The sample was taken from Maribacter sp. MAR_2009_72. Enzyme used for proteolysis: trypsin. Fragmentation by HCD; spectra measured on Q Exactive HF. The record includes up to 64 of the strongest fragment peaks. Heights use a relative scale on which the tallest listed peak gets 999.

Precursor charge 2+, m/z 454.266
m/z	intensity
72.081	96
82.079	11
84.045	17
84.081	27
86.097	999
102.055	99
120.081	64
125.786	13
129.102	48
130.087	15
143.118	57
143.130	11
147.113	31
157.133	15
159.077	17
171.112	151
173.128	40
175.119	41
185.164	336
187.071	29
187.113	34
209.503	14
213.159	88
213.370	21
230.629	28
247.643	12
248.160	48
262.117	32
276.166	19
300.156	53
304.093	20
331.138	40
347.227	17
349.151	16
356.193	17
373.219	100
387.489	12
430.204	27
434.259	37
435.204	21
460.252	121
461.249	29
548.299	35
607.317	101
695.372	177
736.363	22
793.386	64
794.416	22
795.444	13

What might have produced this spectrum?
#1 IVFNSVTK (prob. 0.99)

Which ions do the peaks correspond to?
72.081 imm(V), 84.081 imm(K-NH3), 86.097 imm(L/I), 120.081 imm(F), 129.102 y1-H2O, 130.087 y1-NH3, 147.113 y1, 185.164 a2, 213.159 b2, 248.160 y2, 262.117 FN internal, 331.138 FNS-H2O internal, 347.227 y3, 349.151 FNS internal, 434.259 y4, 548.299 y5, 695.372 y6
Likely co-fragmented peptide: LGEFSPTR, 2+, precursor 453.74. Ions: 171.112 b2, 175.119 y1, 276.166 y2, 300.156 b3, 373.219 y3, 460.252 y4, 607.317 y5, 736.363 y6, 793.386 y7